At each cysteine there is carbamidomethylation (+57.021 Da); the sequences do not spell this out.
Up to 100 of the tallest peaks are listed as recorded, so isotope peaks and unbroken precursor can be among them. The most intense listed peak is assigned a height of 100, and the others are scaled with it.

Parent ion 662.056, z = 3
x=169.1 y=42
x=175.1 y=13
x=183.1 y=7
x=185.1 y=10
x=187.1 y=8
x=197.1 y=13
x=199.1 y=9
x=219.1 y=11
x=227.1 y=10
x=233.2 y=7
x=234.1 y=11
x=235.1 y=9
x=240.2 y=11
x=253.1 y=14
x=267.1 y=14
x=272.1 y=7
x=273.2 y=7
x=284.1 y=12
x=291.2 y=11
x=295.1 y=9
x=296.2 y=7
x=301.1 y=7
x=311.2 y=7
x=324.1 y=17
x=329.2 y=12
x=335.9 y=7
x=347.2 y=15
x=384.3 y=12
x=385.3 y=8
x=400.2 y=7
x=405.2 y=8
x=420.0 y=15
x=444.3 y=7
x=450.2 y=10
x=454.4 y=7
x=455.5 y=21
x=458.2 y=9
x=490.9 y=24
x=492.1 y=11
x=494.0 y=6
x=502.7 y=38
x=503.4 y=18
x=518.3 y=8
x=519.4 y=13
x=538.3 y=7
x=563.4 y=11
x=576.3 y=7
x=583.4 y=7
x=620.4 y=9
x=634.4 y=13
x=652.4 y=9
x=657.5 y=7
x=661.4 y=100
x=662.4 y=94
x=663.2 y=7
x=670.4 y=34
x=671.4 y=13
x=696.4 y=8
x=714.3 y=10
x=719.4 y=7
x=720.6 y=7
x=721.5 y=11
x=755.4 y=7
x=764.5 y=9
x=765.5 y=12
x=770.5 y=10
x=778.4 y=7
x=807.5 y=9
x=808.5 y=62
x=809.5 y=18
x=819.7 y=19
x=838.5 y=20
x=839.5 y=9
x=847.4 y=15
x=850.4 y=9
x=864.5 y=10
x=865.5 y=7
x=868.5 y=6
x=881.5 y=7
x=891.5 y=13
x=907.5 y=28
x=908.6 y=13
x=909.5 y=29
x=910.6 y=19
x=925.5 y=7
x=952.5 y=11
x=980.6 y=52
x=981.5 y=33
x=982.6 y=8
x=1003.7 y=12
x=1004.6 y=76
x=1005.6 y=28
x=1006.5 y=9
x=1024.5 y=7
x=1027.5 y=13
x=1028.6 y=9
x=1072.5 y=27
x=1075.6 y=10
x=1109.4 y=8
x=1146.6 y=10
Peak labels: [(291.2, "y2+"), (620.4, "y5+"), (721.5, "y6+"), (808.5, "y7+"), (907.5, "y8+"), (1004.6, "y9+"), (502.7, "y9++"), (1075.6, "y10+"), (538.3, "y10++"), (1146.6, "y11+"), (819.7, "y16++"), (234.1, "b2+"), (347.2, "b3+"), (444.3, "b4+"), (670.4, "b6+"), (384.3, "b7++"), (838.5, "b8+"), (420.0, "b8++"), (909.5, "b9+"), (455.5, "b9++"), (980.6, "b10+"), (490.9, "b10++"), (847.4, "b17++"), (329.2, "b3-H2O+"), (891.5, "b9-H2O+"), (671.4, "b6+ isotope"), (809.5, "y7+ isotope"), (839.5, "b8+ isotope"), (908.6, "y8+ isotope"), (910.6, "b9+ isotope"), (981.5, "b10+ isotope"), (1005.6, "y9+ isotope")]
Possible peptides:
1) K[+8.0142]PLPPEPAAAPVSTSELK[+8.0142]K[+8.0142] (confident)
Calculated mass: 1983.1467 Da
Protein: Tyrosine-protein kinase BTK (BTK, Q06187)
Residues: 200-218
Taxon: Homo sapiens
Neutral mass: 1983.146 Da

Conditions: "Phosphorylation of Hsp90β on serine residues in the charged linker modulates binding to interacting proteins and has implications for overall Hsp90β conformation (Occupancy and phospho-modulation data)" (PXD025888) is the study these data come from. The sample is from Homo sapiens. The mass spectrometer used for acquisition was Orbitrap Fusion. Low-resolution MS/MS; allow 0.5 m/z on fragment masses.